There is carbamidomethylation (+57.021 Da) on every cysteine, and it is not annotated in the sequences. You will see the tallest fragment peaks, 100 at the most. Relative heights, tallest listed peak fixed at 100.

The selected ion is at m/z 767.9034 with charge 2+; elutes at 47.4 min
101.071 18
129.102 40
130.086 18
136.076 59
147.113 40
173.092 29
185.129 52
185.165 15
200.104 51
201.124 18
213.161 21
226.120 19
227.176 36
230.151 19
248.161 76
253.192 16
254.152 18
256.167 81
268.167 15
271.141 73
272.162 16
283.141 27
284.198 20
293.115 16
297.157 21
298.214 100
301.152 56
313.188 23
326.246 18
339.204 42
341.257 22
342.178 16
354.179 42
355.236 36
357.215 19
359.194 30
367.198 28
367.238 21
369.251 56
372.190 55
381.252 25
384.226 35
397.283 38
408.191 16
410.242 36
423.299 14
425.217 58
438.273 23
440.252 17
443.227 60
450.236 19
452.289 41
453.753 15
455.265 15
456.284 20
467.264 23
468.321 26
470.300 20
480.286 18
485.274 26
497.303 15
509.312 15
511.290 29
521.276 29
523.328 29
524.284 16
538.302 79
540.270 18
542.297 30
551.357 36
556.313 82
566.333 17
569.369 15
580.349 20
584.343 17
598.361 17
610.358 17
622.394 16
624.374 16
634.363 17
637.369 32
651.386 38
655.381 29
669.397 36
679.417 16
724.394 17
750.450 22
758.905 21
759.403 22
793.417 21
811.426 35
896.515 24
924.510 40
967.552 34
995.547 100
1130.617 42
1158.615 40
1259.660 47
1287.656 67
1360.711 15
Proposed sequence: RPWNVASLAYETK (confident, 99%)
Modifications: none | Elemental formula: C70H107N19O20 | Calculated monoisotopic mass: 1533.7940 Da | Precursor error: -1.1 ppm | Share of listed intensity explained: 29% | Protein: Complement component C9 (C9, A0A6J2E5S3) | Position in protein: 211-223 | Protein's organism: Zalophus californianus
Fragment matches: 129.102 -> y1-H2O | 130.086 -> y1-NH3 | 136.076 -> immonium Y | 147.113 -> y1 | 230.151 -> y2-H2O | 248.161 -> y2 | 254.152 -> internal ASL-H2O | 272.162 -> internal ASL | 359.194 -> y3-H2O | 372.190 -> internal NVAS | 453.753 -> b8-H2O++ | 540.270 -> y4 | 724.394 -> b6 | 758.905 -> parent-H2O++ | 759.403 -> parent-NH3++ | 793.417 -> b7-H2O | 811.426 -> b7 | 896.515 -> a8 | 924.510 -> b8 | 967.552 -> a9 | 995.547 -> b9 | 1130.617 -> a10 | 1158.615 -> b10 | 1259.660 -> a11 | 1287.656 -> b11

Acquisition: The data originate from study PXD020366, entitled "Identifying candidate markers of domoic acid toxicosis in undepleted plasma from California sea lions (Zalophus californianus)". Biological source: Zalophus californianus. Sample conditions: material: plasma, undepleted. The protein sample was treated with trypsin for digestion. Mass spectrometer used: Orbitrap Fusion Lumos.